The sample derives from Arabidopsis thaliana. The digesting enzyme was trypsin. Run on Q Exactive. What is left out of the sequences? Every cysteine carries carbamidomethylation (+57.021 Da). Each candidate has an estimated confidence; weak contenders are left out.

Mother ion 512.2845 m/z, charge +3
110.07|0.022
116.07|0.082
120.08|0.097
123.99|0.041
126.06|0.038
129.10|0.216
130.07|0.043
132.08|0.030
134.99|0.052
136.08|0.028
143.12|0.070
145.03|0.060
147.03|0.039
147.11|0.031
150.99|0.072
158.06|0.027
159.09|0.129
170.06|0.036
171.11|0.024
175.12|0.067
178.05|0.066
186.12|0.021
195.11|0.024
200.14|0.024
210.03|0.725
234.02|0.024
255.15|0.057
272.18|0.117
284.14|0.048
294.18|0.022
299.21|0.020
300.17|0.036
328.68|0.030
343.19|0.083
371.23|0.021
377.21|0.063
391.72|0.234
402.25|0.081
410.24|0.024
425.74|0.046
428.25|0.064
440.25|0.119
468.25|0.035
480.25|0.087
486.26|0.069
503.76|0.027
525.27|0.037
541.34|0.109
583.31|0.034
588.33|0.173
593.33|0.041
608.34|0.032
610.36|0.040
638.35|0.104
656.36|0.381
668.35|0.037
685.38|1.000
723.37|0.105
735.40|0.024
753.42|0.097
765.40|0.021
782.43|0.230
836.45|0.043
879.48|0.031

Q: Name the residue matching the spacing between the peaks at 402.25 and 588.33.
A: They sit 186.08 apart, and that matches tryptophan (W) (residue mass 186.08).

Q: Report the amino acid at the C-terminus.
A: Arginine, R.

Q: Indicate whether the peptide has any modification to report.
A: None to report.

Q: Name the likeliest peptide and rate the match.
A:
* GLKELDPPPWLNR (99%)

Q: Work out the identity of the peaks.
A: 143.12 is a2, 159.09 is Imm-W, 171.11 is b2, 175.12 is y1, 195.11 is internal-PP, 272.18 is internal-WL-CO, 284.14 is internal-PW, 299.21 is b3, 300.17 is internal-WL, 328.68 is b6^2+, 343.19 is y5^2+, 371.23 is internal-LKE, 377.21 is b7^2+, 391.72 is y6^2+, 402.25 is y3, 410.24 is b4-H2O, 425.74 is b8^2+, 428.25 is b4, 440.25 is y7^2+, 486.26 is internal-KELD, 541.34 is b5, 588.33 is y4, 638.35 is b6-H2O, 656.36 is b6, 668.35 is y5-NH3, 685.38 is y5, 753.42 is b7, 765.40 is y6-NH3, 782.43 is y6, 879.48 is y7

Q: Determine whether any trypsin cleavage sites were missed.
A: 1 (after K3).

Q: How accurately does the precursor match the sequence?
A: +0.9 ppm, based on a calculated m/z of 512.2841.